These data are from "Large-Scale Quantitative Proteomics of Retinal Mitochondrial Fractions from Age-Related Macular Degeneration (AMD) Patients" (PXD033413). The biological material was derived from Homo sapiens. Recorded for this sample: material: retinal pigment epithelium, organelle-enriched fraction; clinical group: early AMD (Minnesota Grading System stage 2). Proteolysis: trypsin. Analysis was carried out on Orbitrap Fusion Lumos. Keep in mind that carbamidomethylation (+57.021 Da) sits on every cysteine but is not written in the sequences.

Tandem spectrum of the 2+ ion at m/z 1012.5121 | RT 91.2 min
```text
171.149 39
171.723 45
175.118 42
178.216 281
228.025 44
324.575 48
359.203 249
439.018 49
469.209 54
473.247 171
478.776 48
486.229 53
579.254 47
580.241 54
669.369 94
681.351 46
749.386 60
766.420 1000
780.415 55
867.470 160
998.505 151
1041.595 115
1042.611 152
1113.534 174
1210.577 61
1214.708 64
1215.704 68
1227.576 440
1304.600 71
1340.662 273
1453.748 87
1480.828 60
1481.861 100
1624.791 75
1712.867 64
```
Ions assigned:
ion	m/z
y1	175.118
y3	359.203
y4	473.247
y6	669.369
y7	766.420
y8	867.470
y9	998.505
y10	1113.534
y11	1227.576
y12	1340.662
y13	1453.748
y15	1624.791
y7-NH3	749.386
b8-NH3	780.415
a2	171.149
Candidates:
1. VVNSGNLLNDMTPPVNPSR - 0.99
Modifications: none
Elemental formula: C85H142N26O29S
Theoretical neutral mass: 2023.0157 Da
Matched intensity: 67%
From protein: Calnexin (CANX, P27824)
Residues: 256-274
Species: Homo sapiens
Peptide ends: one end was not made by the enzyme